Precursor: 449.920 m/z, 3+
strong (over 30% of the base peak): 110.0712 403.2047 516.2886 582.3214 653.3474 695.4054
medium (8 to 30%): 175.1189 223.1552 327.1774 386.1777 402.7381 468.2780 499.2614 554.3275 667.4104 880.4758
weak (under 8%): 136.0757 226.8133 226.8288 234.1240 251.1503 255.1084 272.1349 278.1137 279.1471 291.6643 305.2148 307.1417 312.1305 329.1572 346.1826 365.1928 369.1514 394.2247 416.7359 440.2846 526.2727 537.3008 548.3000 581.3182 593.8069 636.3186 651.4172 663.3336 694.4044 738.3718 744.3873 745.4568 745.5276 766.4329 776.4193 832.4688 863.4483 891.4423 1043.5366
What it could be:
* (tmtpro)-YNLHLGGNR (99%)
Mods: a TMTpro tag on the N-terminus | Explained intensity: 88% | Cleavages seen: 7 of 8 | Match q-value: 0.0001 | Order not shown by the fragments: G7-N8
Fragment matches:
y1+ +R 175.1189
y3+ +GN 346.1826
y4+ +G 403.2047
y5+ +L 516.2886
y6+ +H 653.3474
y6++ 327.1774
y7+ +L 766.4329
y8+ +N 880.4758
b1+ +(tmtpro)-Y 468.2780
b2+ +N 582.3214
b3+ +L 695.4054
b4+ +H 832.4688
b4++ 416.7359
y2-NH3+ 272.1349
y3-NH3+ 329.1572
y4-NH3+ 386.1777
y5-NH3+ 499.2614
y6-NH3+ 636.3186
y8-NH3+ 863.4483
a1+ 440.2846
a2+ 554.3275
a3+ 667.4104
internal-LH-CO 223.1552
internal-LH 251.1503
internal-NLH 365.1928
immonium H 110.0712
immonium Y 136.0757
intact tag 305.2148

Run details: The digesting enzyme was trypsin. Acquisition instrument: Orbitrap Fusion Lumos.